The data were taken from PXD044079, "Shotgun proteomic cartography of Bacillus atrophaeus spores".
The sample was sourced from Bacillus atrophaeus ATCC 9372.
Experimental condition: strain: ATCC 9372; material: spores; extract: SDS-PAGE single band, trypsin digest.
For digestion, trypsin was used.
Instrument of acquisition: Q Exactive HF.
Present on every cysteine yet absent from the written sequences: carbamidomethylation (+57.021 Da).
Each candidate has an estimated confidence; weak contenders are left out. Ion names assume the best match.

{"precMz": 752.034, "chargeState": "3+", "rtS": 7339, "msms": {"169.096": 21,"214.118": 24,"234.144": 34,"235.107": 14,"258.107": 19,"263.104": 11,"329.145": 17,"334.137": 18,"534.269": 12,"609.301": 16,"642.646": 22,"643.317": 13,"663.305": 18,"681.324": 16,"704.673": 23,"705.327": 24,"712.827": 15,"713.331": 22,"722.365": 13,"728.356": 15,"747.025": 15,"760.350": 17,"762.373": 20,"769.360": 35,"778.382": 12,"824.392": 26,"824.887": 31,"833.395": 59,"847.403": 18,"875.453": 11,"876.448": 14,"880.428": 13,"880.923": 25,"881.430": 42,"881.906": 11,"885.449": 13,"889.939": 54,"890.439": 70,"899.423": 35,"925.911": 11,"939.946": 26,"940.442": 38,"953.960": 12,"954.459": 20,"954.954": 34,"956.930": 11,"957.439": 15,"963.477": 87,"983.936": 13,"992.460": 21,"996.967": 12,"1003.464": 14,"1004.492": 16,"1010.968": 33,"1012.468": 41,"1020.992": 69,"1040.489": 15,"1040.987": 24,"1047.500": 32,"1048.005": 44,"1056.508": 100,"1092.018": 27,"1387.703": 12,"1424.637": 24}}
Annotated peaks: none made
Candidates: not identified